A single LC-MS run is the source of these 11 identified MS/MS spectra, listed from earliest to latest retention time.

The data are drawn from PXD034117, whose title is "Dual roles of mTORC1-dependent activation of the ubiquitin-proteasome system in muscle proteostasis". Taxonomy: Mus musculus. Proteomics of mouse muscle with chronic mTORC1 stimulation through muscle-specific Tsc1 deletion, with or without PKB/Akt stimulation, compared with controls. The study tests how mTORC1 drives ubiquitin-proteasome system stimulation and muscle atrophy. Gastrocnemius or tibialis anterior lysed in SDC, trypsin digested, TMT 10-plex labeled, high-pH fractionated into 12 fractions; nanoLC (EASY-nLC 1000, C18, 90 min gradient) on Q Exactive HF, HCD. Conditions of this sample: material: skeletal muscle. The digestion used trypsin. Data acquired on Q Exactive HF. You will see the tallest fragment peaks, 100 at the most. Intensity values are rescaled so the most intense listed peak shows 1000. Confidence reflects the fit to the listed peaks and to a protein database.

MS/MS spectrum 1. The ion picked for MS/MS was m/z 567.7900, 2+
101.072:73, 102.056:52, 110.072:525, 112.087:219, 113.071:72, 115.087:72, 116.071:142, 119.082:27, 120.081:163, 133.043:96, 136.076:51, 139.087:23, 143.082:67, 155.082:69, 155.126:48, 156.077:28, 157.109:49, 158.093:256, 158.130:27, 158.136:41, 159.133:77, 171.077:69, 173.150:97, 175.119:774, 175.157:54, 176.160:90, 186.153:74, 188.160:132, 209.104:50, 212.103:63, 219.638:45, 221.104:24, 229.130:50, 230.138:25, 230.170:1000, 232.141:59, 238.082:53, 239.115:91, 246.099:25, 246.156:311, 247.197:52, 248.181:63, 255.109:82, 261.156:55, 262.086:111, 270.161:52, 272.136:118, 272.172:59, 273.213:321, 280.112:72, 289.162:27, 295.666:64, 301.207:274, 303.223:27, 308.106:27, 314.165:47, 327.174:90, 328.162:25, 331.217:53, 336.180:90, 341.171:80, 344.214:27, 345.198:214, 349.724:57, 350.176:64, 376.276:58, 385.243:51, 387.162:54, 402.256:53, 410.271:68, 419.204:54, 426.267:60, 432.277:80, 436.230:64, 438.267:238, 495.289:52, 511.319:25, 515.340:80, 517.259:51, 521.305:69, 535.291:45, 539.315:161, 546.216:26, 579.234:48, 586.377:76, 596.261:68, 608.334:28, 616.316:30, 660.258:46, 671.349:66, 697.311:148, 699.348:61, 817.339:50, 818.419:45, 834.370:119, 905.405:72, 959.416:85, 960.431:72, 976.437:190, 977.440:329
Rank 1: (tmt)-AHTC(cam)FNR (firm)
Interpreted peaks:
175.119,y1
289.162,y2
436.230,y3
596.261,y4
697.311,y5
834.370,y6
301.207,b1
438.267,b2
539.315,b3
699.348,b4
350.176,b4²⁺
157.109,y1-H2O
158.093,y1-NH3
272.136,y2-NH3
419.204,y3-NH3
579.234,y4-NH3
817.339,y6-NH3
521.305,b3-H2O
341.171,b4-H2O²⁺
273.213,a1
410.271,a2
511.319,a3
671.349,a4
546.216,HTC(cam)F internal
110.072,Imm-H
112.087,Imm-R-NH3
120.081,Imm-F
133.043,Imm-C(cam)
230.170,cleaved tag

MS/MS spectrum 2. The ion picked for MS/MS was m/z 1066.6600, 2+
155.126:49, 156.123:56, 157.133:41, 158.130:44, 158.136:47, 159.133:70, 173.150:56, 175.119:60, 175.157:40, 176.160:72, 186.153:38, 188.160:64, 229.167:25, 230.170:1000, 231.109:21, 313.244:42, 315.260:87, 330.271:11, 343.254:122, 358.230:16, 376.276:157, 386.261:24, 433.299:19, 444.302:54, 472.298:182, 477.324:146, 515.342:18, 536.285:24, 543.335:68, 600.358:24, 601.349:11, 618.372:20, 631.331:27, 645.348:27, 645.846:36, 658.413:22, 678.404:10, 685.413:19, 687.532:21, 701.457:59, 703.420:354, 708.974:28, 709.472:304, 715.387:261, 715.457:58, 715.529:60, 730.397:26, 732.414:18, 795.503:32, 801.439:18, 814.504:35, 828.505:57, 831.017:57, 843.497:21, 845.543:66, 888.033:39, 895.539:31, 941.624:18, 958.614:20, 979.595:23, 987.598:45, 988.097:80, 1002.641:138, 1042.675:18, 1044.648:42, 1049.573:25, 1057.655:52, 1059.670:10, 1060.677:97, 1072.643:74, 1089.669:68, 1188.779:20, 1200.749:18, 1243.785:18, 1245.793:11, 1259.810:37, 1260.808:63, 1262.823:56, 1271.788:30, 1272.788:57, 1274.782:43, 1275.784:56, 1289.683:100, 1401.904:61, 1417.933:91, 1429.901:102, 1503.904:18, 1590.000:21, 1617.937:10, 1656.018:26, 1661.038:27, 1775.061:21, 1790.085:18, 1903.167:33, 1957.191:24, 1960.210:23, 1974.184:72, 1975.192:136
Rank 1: (tmt)-LEAGDK(tmt)K(tmt)PETK(tmt) (firm)
Interpreted peaks:
376.276,y1
477.324,y2
703.420,y4
1060.677,y5
1417.933,y6
709.472,y6²⁺
1590.000,y8
795.503,y8²⁺
1661.038,y9
831.017,y9²⁺
1790.085,y10
895.539,y10²⁺
343.254,b1
472.298,b2
543.335,b3
600.358,b4
715.387,b5
1072.643,b6
1429.901,b7
715.457,b7²⁺
1656.018,b9
828.505,b9²⁺
685.413,y4-H2O
1042.675,y5-H2O
315.260,a1
444.302,a2
515.342,a3
1044.648,a6
1401.904,a7
1057.655,p-H2O²⁺
601.349,AGDK(tmt) internal
687.532,K(tmt)K(tmt)-CO internal
715.529,K(tmt)K(tmt) internal
941.624,K(tmt)K(tmt)PE internal
230.170,cleaved tag

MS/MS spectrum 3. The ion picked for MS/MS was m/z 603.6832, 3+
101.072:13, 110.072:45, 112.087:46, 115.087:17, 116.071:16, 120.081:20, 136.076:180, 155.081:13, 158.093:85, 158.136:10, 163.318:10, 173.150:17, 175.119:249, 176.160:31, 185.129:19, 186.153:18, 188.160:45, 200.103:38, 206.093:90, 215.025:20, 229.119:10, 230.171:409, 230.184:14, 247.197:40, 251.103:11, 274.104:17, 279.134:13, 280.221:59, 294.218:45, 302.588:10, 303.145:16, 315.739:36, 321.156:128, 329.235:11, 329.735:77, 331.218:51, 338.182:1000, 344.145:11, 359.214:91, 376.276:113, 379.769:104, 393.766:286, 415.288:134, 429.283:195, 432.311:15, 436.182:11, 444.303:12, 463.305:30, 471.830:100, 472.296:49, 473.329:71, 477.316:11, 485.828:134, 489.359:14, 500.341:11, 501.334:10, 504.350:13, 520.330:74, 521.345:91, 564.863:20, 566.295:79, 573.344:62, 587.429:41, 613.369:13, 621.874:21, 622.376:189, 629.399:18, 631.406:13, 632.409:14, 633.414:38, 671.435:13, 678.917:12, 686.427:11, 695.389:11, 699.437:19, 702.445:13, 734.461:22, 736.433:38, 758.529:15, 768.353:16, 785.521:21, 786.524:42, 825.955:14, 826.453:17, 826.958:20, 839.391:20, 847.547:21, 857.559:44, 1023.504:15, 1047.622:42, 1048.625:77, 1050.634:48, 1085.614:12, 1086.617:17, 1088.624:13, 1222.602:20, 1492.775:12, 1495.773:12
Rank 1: (tmt)-K(tmt)AQALASDLDYR (firm)
Interpreted peaks:
175.119,y1
338.182,y2
566.295,y4
768.353,y6
839.391,y7
1023.504,y9
1222.602,y11
587.429,b1
294.218,b1²⁺
329.735,b2²⁺
786.524,b3
393.766,b3²⁺
857.559,b4
429.283,b4²⁺
485.828,b5²⁺
521.345,b6²⁺
564.863,b7²⁺
622.376,b8²⁺
678.917,b9²⁺
736.433,b10²⁺
158.093,y1-NH3
321.156,y2-NH3
436.182,y3-NH3
477.316,b5-NH3²⁺
613.369,b8-H2O²⁺
758.529,a3
185.129,AL internal
200.103,AQ internal
229.119,DL internal
274.104,ASD internal
344.145,DLD internal
101.072,Imm-Q
112.087,Imm-R-NH3
136.076,Imm-Y
230.171,cleaved tag
Another precursor seems to contribute: (tmt)-ELTIGSK(tmt) (2+), giving y1 376.276, y2 463.305, b2 472.296, y3 520.330, b3 573.344, y4 633.414, b4 686.427, y5 734.461, y6 847.547

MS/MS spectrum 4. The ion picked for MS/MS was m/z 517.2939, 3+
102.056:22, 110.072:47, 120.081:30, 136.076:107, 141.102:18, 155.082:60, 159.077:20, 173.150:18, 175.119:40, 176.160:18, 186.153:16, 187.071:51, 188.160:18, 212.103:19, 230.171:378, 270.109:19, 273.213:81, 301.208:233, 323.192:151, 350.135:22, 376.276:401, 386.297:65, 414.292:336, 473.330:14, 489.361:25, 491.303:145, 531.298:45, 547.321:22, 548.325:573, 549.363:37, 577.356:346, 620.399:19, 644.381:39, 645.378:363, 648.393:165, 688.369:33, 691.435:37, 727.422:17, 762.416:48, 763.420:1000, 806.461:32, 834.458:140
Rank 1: (tmt)-ALYADAAPGDK(tmt) (firm)
Interpreted peaks:
376.276,y1
491.303,y2
548.325,y3
645.378,y4
323.192,y4²⁺
301.208,b1
414.292,b2
577.356,b3
648.393,b4
763.420,b5
834.458,b6
531.298,y3-NH3
273.213,a1
386.297,a2
549.363,a3
620.399,a4
806.461,a6
155.082,PG internal
159.077,AD-CO internal
187.071,AD internal
270.109,PGD internal
350.135,YAD internal
136.076,Imm-Y
230.171,cleaved tag

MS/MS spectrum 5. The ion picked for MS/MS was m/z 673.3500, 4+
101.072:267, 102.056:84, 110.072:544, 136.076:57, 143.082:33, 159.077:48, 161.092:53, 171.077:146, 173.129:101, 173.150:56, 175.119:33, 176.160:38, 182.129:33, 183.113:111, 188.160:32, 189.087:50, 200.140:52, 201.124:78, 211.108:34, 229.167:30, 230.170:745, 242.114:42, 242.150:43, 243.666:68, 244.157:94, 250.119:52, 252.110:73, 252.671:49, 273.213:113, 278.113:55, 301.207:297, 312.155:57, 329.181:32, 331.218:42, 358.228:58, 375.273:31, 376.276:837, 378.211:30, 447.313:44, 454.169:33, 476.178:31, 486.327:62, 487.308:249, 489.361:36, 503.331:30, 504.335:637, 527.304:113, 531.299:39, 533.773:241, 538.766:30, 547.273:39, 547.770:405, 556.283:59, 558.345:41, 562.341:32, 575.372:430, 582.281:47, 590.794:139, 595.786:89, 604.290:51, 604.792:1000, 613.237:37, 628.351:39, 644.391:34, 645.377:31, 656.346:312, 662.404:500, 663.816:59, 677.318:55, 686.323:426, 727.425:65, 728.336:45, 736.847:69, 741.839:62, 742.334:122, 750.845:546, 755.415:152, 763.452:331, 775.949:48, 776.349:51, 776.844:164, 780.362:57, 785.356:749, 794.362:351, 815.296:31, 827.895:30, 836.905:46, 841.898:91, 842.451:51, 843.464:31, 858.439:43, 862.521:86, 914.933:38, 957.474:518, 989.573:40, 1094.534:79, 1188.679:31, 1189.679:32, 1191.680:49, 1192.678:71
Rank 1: (tmt)-APEEVSDHNYESIQVTSAQK(tmt) (firm)
Interpreted peaks:
376.276,y1
504.335,y2
252.671,y2²⁺
575.372,y3
662.404,y4
763.452,y5
862.521,y6
301.207,b1
527.304,b3
656.346,b4
755.415,b5
842.451,b6
957.474,b7
1094.534,b8
547.770,b8²⁺
604.792,b9²⁺
686.323,b10²⁺
750.845,b11²⁺
794.362,b12²⁺
914.933,b14²⁺
486.327,y2-H2O
487.308,y2-NH3
244.157,y2-NH3²⁺
558.345,y3-NH3
644.391,y4-H2O
645.377,y4-NH3
538.766,b8-H2O²⁺
595.786,b9-H2O²⁺
677.318,b10-H2O²⁺
741.839,b11-H2O²⁺
742.334,b11-NH3²⁺
785.356,b12-H2O²⁺
841.898,b13-H2O²⁺
273.213,a1
628.351,a4
727.425,a5
159.077,SA internal
161.092,TS-CO internal
171.077,TS-H2O internal
173.129,SI-CO internal
183.113,SI-H2O internal
189.087,TS internal
201.124,SI internal
242.150,IQ internal
250.119,NY-CO internal
252.110,HN internal
278.113,NY internal
329.181,SIQ internal
454.169,SDHN internal
101.072,Imm-Q
102.056,Imm-E
110.072,Imm-H
136.076,Imm-Y
230.170,cleaved tag

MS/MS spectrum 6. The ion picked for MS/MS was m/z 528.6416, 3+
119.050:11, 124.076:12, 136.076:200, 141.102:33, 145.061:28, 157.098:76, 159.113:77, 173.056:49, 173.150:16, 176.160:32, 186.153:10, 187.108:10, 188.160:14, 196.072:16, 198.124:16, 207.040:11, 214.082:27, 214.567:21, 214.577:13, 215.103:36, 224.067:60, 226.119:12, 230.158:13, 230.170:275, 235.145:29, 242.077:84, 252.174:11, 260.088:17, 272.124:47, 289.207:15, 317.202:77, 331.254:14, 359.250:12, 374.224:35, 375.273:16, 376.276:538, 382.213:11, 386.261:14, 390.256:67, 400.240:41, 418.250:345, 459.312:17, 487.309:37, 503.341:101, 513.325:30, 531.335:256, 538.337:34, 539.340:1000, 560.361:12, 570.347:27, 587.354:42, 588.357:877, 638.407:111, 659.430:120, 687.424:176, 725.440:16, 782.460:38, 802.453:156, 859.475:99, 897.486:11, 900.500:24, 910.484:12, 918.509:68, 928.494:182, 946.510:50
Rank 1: (tmt)-STIGVDGSVYK(tmt) (firm)
Interpreted peaks:
376.276,y1
539.340,y2
638.407,y3
725.440,y4
782.460,y5
897.486,y6
317.202,b1
418.250,b2
531.335,b3
588.357,b4
687.424,b5
802.453,b6
859.475,b7
946.510,b8
359.250,y1-NH3
400.240,b2-H2O
513.325,b3-H2O
570.347,b4-H2O
928.494,b8-H2O
289.207,a1
390.256,a2
503.341,a3
560.361,a4
659.430,a5
918.509,a8
145.061,GS internal
157.098,GV internal
159.113,SV-CO internal
173.056,DG internal
187.108,SV internal
215.103,VD internal
242.077,DGS-H2O internal
260.088,DGS internal
272.124,GVD internal
136.076,Imm-Y
230.170,cleaved tag

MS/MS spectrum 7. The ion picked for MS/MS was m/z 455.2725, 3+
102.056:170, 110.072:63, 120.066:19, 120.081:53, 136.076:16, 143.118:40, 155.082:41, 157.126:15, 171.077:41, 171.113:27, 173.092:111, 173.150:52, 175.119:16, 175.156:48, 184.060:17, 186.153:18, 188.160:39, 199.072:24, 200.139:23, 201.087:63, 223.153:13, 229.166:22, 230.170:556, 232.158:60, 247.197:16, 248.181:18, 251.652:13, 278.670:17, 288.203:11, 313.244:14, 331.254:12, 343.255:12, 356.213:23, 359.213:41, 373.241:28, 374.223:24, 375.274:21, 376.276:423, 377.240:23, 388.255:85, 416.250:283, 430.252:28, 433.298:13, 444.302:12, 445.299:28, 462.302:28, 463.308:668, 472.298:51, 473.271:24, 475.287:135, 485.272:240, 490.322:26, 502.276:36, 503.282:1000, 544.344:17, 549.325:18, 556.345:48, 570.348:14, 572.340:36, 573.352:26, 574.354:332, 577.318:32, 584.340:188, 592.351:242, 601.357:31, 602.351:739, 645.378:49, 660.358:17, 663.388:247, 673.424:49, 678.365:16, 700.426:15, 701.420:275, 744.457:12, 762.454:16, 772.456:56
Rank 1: (tmt)-WSVVAESK(tmt) (firm)
Interpreted peaks:
376.276,y1
463.308,y2
232.158,y2²⁺
592.351,y3
663.388,y4
762.454,y5
416.250,b1
503.282,b2
602.351,b3
701.420,b4
772.456,b5
445.299,y2-H2O
223.153,y2-H2O²⁺
645.378,y4-H2O
485.272,b2-H2O
584.340,b3-H2O
388.255,a1
475.287,a2
574.354,a3
673.424,a4
744.457,a5
143.118,VA-CO internal
171.113,VA internal
173.092,AE-CO internal
201.087,AE internal
102.056,Imm-E
230.170,cleaved tag

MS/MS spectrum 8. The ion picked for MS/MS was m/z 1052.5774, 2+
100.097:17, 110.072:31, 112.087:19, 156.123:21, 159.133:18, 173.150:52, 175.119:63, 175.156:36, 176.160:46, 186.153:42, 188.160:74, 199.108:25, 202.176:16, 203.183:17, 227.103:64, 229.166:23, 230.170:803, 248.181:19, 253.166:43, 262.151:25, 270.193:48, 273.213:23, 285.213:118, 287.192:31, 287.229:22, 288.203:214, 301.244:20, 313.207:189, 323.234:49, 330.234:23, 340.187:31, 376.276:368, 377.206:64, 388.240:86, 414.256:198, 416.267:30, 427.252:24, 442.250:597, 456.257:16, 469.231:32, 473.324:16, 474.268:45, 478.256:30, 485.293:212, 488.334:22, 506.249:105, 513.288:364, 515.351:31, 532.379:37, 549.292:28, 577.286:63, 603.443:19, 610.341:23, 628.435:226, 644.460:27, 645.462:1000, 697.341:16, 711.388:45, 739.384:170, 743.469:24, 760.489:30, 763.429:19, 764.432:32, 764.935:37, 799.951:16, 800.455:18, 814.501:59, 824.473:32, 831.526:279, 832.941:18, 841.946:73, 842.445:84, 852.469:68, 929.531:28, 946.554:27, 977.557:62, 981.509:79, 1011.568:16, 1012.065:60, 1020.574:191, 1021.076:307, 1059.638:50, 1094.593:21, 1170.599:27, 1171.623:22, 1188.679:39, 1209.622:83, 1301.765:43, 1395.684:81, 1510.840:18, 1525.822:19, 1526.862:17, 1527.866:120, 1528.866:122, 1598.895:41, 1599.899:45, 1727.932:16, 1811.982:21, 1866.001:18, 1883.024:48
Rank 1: (tmt)-M(ox)EAPEIELDADLRK(tmt) (firm)
Interpreted peaks:
376.276,y1
532.379,y2
645.462,y3
760.489,y4
831.526,y5
946.554,y6
1059.638,y7
1188.679,y8
1301.765,y9
1527.866,y11
764.432,y11²⁺
1598.895,y12
799.951,y12²⁺
1727.932,y13
377.206,b1
506.249,b2
577.286,b3
515.351,y2-NH3
628.435,y3-NH3
743.469,y4-NH3
814.501,y5-NH3
929.531,y6-NH3
1510.840,y11-NH3
442.250,b2-CH4SO
513.288,b3-CH4SO
610.341,b4-CH4SO
739.384,b5-CH4SO
852.469,b6-CH4SO
981.509,b7-CH4SO
1094.593,b8-CH4SO
1209.622,b9-CH4SO
1395.684,b11-CH4SO
478.256,a2
549.292,a3
1020.574,p-CH4SO²⁺
340.187,PEI internal
456.257,ADLR internal
469.231,PEIE internal
697.341,PEIELD internal
112.087,Imm-R-NH3
230.170,cleaved tag
764.935,y11²⁺ 13C
800.455,y12²⁺ 13C
1021.076,p-CH4SO²⁺ 13C
1528.866,y11 13C
1599.899,y12 13C

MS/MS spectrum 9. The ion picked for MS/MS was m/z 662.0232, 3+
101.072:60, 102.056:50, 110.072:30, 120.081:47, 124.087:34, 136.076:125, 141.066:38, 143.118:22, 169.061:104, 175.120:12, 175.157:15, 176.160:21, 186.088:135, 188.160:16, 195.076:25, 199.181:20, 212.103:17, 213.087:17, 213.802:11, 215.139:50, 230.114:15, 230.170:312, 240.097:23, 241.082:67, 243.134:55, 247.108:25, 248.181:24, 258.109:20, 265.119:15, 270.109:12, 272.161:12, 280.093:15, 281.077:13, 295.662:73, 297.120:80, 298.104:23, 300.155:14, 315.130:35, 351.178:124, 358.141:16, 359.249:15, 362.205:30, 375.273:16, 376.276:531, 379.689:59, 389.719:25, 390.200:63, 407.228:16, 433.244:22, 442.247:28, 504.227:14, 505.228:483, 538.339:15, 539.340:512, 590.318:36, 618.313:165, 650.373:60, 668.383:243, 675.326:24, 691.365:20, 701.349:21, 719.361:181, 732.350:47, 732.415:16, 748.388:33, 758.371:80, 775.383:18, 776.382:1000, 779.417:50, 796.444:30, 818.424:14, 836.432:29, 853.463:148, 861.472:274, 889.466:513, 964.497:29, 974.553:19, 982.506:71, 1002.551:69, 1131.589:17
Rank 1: (tmt)-C(cam)DITGLIEGQEYK(tmt) (firm)
Interpreted peaks:
376.276,y1
539.340,y2
668.383,y3
796.444,y4
853.463,y5
982.506,y6
390.200,b1
505.228,b2
618.313,b3
719.361,b4
776.382,b5
889.466,b6
1002.551,b7
1131.589,b8
359.249,y1-NH3
650.373,y3-H2O
779.417,y4-NH3
389.719,y4-H2O²⁺
836.432,y5-NH3
964.497,y6-H2O
701.349,b4-H2O
758.371,b5-H2O
362.205,a1
590.318,a3
691.365,a4
748.388,a5
861.472,a6
974.553,a7
186.088,GQ internal
215.139,IT internal
230.114,QE-CO internal
240.097,QE-H2O internal
243.134,IE internal
258.109,QE internal
272.161,ITG internal
297.120,EGQ-H2O internal
300.155,IEG internal
315.130,EGQ internal
101.072,Imm-Q
102.056,Imm-E
136.076,Imm-Y
230.170,cleaved tag

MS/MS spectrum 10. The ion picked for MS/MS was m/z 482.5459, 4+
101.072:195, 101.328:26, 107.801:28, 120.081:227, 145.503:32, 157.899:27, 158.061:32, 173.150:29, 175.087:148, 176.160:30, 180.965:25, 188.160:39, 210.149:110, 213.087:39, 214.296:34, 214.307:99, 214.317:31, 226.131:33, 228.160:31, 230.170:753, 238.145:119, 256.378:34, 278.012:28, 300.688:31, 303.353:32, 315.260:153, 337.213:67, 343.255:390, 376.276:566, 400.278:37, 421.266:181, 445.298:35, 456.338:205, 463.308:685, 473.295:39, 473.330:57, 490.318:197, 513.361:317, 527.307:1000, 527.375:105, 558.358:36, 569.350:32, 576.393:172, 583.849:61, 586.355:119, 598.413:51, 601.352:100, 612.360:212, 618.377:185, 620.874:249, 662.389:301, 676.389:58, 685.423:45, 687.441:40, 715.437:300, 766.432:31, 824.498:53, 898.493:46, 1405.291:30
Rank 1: (tmt)-LGWVRPDLGQLSK(tmt) (firm)
Interpreted peaks:
376.276,y1
463.308,y2
576.393,y3
343.255,b1
400.278,b2
586.355,b3
685.423,b4
421.266,b5²⁺
527.307,b7²⁺
583.849,b8²⁺
612.360,b9²⁺
676.389,b10²⁺
445.298,y2-H2O
824.498,b5-NH3
315.260,a1
558.358,a3
213.087,PD internal
101.072,Imm-Q
230.170,cleaved tag

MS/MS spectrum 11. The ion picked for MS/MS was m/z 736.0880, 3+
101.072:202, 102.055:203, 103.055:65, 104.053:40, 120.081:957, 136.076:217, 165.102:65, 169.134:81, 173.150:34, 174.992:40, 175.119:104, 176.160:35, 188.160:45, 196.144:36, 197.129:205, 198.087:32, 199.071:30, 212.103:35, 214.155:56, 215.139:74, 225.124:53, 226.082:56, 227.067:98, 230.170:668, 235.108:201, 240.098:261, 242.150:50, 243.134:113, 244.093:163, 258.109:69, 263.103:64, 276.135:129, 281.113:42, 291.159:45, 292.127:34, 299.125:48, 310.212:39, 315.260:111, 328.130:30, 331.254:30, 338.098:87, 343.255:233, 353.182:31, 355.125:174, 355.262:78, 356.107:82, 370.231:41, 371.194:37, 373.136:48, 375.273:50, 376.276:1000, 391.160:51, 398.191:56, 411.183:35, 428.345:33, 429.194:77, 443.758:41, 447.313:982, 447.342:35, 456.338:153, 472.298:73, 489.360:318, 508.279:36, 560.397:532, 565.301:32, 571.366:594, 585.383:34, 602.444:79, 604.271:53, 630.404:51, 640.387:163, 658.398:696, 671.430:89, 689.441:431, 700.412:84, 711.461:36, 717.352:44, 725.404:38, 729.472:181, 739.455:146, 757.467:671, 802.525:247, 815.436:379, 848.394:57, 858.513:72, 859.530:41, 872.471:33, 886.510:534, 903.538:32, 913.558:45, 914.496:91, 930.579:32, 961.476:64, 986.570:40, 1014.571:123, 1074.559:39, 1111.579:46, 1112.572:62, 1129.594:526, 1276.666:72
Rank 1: (tmt)-LLDSVEQDFQLEIAK(tmt) (firm)
Interpreted peaks:
376.276,y1
447.313,y2
560.397,y3
689.441,y4
802.525,y5
930.579,y6
343.255,b1
456.338,b2
571.366,b3
658.398,b4
757.467,b5
886.510,b6
1014.571,b7
1129.594,b8
1276.666,b9
671.430,y4-H2O
913.558,y6-NH3
640.387,b4-H2O
739.455,b5-H2O
1111.579,b8-H2O
1112.572,b8-NH3
315.260,a1
428.345,a2
630.404,a4
729.472,a5
858.513,a6
986.570,a7
214.155,QL-CO internal
215.139,LE-CO internal
225.124,LE-H2O internal
235.108,DF-CO internal
240.098,EQ-H2O internal
242.150,QL internal
243.134,LE internal
244.093,QD internal
258.109,EQ internal
263.103,DF internal
276.135,FQ internal
353.182,QLE-H2O internal
355.125,EQD-H2O internal
371.194,QLE internal
373.136,EQD internal
391.160,QDF internal
101.072,Imm-Q
102.055,Imm-E
120.081,Imm-F
230.170,cleaved tag
Another precursor seems to contribute: (tmt)-LELDDVTSNMEQIIK(tmt) (3+), giving b2 472.298, y2 489.360, b3 585.383, y3 602.444, b4 700.412, b5 815.436